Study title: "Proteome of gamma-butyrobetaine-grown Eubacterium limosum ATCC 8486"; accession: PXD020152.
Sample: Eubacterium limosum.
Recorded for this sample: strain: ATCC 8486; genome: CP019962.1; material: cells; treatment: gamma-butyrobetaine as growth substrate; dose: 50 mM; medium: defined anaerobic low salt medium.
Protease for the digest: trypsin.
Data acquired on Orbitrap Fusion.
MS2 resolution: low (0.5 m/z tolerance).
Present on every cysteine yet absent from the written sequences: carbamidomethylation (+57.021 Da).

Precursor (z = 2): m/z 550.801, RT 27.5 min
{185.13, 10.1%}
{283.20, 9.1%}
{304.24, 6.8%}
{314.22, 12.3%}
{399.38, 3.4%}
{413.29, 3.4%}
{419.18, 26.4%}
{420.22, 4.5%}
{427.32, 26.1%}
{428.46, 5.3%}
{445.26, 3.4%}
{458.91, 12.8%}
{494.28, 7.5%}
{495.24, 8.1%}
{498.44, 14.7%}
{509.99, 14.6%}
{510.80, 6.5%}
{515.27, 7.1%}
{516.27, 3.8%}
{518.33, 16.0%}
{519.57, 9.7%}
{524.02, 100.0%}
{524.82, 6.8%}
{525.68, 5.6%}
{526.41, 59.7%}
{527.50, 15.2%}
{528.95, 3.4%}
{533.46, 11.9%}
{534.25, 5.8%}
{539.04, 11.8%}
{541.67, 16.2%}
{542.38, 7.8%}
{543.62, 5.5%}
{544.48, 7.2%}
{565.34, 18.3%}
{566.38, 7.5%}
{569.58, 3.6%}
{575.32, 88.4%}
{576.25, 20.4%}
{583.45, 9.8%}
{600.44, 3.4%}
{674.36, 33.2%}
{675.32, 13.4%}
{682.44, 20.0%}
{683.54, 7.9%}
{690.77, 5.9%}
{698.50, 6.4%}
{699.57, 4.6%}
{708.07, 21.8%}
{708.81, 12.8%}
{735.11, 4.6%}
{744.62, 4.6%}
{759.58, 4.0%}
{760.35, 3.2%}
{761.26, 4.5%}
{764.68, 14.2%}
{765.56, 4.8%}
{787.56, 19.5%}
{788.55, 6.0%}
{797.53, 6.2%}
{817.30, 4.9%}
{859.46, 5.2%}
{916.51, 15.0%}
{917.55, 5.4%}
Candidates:
* ALEIVGVDER, 99%
Mods: none
Formula: C47H81N13O17
Share of listed intensity explained: 58%
Cleavages seen: 8 of 9
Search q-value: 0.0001
Observed mass: 1099.587 Da
Order not fixed by the main ion series: E9-R10
Fragment matches:
| m/z | ion |
|---|---|
| 575.32 | y5 |
| 526.41 | b5 |
| 674.36 | y6 |
| 419.18 | y3 |
| 427.32 | b4 |
| 576.25 | y5 M+1 |
| 682.44 | b7 |
| 787.56 | y7 |
| 565.34 | b6-H2O |
| 541.67 | precursor-H2O 2+ |
| 518.33 | y4 |
| 527.50 | b5 M+1 |
| 916.51 | y8 |
| 675.32 | y6 M+1 |
| 458.91 | y8 2+ |
| 314.22 | b3 |
| 185.13 | b2 |
| 583.45 | b6 |
| 683.54 | b7 M+1 |
| 566.38 | b6-H2O M+1 |
| 515.27 | y9 2+ |
| 304.24 | y2 |
| 797.53 | b8 |
| 788.55 | y7 M+1 |
| 917.55 | y8 M+1 |
| 428.46 | b4 M+1 |
| 420.22 | y3 M+1 |
| 399.38 | a4 |